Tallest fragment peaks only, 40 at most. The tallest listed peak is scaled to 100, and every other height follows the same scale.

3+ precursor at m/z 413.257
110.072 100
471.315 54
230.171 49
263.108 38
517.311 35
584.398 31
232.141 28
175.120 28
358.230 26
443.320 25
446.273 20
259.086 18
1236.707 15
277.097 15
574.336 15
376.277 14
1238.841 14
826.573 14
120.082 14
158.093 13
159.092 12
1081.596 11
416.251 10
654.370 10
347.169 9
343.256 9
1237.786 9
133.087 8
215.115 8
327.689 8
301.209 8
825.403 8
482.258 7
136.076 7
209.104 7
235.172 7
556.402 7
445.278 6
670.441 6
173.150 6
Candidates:
#1 (tmt)-AGIIHATIGR [confident, 99%]
Mods: a TMT 6/10/11-plex tag on the N-terminus
Chemical formula: C52[13C]4H97N16[15N]O14
Calculated monoisotopic mass: 1236.7505 Da
From protein: Large ribosomal subunit protein uL1 (rplA, Q0K603)
Protein positions: 168-177
Stretches of unproven order: T7-I8
Labelled peaks: immonium H = 110.072 | b3 = 471.315 | intact tag = 230.171 | y5 = 517.311 | b4 = 584.398 | y2 = 232.141 | y1 = 175.120 | b2 = 358.230 | a3 = 443.320 | y4 = 446.273 | y1-NH3 = 158.093 | y6 = 654.370 | y2-NH3 = 215.115 | y6++ = 327.689 | b1 = 301.209 | HA internal = 209.104 | a4 = 556.402

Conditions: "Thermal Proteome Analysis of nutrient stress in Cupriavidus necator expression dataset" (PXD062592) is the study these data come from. Material from Cupriavidus necator H16 was analysed. Sample conditions: strain: H16; material: cells. The digest was prepared with trypsin. What were the spectra measured on? Q Exactive. The software merged each recognised isotope cluster into one peak at charge 1.